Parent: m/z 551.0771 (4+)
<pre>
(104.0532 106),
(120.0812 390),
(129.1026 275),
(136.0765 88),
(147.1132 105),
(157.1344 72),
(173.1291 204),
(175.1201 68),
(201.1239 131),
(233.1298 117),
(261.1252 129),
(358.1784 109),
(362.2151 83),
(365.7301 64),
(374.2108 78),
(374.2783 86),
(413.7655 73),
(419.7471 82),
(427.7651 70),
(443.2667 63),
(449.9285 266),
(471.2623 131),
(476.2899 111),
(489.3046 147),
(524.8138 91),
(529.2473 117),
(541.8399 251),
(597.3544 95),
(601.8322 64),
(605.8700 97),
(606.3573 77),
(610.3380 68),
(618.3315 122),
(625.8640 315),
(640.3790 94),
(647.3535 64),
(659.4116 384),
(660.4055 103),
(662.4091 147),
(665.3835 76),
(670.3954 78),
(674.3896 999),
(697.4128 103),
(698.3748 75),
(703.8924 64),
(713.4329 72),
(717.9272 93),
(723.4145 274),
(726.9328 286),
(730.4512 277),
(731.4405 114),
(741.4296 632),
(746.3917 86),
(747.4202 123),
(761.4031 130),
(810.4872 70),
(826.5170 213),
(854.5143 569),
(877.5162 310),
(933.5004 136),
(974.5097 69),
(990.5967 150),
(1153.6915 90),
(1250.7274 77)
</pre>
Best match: LADRLATLPPYLFAGIDKVK (prob. 99%)
PTMs: none | Bond coverage: 12 of 19 | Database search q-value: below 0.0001 | Protein match: LL-diaminopimelate aminotransferase (dapL, Q72BI1) | Residues: 6-25 | Organism: Nitratidesulfovibrio vulgaris | Observed mass: 2200.279 Da | Order not shown by the fragments: L1-A6, G15-I16, K18-V19
Fragment matches: immonium F 120.0812; y1-H2O 129.1026; immonium Y 136.0765; y1 147.1132; a2 157.1344; int. PY-CO 233.1298; int. PY 261.1252; int. PPY 358.1784; b7-H2O^2 362.2151; y7^2 365.7301; int. PYL 374.2108; y3 374.2783; b8^2 427.7651; y12^3 449.9285; int. LPPY 471.2623; b9^2 476.2899; y4 489.3046; b10^2 524.8138; int. PPYLF 618.3315; y11^2 625.8640; b6 640.3790; y6 659.4116; y12-H2O^2 665.3835; y12^2 674.3896; y7-NH3 713.4329; b7-H2O 723.4145; y7 730.4512; b7 741.4296; a8 826.5170; b8 854.5143; y8 877.5162; y9 990.5967; y11 1250.7274

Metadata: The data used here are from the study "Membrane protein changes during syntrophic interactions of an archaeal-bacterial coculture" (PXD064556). Species in the dataset: Nitratidesulfovibrio vulgaris str. Hildenborough and Methanococcus maripaludis S2. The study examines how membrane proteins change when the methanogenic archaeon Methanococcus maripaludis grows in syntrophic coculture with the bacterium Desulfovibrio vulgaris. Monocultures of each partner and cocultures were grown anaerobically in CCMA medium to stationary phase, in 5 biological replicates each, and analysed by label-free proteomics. Digest: trypsin. Instrument used: Orbitrap Exploris 480. Fragmentation used: HCD.